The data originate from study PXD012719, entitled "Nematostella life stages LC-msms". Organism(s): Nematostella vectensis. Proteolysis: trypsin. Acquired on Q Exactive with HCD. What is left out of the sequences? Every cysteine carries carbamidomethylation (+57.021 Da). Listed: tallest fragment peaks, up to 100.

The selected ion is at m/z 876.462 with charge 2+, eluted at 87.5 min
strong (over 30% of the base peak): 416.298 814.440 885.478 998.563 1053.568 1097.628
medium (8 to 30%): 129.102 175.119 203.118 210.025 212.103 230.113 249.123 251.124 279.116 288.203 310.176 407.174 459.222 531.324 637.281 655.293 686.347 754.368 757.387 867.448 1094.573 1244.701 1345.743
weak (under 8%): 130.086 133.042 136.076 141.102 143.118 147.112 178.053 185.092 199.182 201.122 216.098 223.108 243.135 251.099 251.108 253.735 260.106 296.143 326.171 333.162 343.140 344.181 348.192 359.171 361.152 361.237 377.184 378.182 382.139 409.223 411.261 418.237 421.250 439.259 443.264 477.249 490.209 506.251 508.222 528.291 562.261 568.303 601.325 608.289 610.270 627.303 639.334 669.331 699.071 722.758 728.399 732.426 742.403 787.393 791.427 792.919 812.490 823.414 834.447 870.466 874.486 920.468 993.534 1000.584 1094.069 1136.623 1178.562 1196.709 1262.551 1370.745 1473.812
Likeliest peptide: FMQTFVLAPGEDIRK
Estimated confidence: almost certain
Not ruled out: none
Modifications: none; Molecular formula: C80H126N20O22S; Calculated monoisotopic mass: 1750.9076 Da; Bond coverage: 10 of 14; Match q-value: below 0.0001; Measured neutral mass: 1750.909 Da; Residues whose order the peaks leave open: F1-M2, P9-E11, I13-R14
Interpreted peaks: 814.440 = y_7 | 885.478 = y_8 | 998.563 = y_9 | 1097.628 = y_10 | 416.298 = y_3 | 251.124 = a_2 | 1244.701 = y_11 | 1345.743 = y_12 | 407.174 = b_3 | 230.113 = internal QT | 212.103 = internal QT-H2O | 249.123 = internal TF | 637.281 = b_5-H2O | 129.102 = y_1-H2O | 655.293 = b_5 | 279.116 = b_2 | 867.448 = b_7 | 531.324 = y_4 | 490.209 = b_4-H2O | 260.106 = internal MQ | 508.222 = b_4 | 361.152 = internal MQT | 147.112 = y_1 | 920.468 = b_8-H2O | 348.192 = internal TFV | 377.184 = internal QTF | 1473.812 = y_13 | 359.171 = internal QTF-H2O | 728.399 = y_13-H2O^2 | 343.140 = internal MQT-H2O | 130.086 = y_1-NH3